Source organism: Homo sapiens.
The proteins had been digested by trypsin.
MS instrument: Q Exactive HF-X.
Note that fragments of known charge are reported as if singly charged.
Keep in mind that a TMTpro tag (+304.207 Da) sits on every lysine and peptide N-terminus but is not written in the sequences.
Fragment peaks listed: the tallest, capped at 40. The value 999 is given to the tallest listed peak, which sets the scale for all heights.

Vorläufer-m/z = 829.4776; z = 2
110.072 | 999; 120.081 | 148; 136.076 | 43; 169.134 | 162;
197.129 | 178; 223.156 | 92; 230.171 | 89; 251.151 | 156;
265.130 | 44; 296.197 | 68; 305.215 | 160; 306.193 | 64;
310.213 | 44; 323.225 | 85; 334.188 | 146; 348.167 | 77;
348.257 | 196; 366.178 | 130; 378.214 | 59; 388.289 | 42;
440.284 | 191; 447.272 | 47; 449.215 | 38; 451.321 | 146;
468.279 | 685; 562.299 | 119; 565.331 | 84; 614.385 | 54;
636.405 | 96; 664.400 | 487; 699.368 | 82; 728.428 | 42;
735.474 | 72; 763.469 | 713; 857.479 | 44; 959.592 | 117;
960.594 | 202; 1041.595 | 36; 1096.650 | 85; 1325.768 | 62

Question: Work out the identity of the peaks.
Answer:
y6	699.368
b1	468.279
b2	565.331
b3	664.400
b4	763.469
b6	959.592
b7	1096.650
a1	440.284
a3	636.405
a4	735.474
PV-CO internal	169.134
PV internal	197.129
HL-CO internal	223.156
HL internal	251.151
PVV internal	296.197
PVH internal	334.188
HLD internal	366.178
PVHL internal	447.272
PVHLD internal	562.299
immonium H	110.072
immonium Y	136.076
whole tag	305.215

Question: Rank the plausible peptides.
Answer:
1) YPVVPVHLDTTI (near certain, 99%)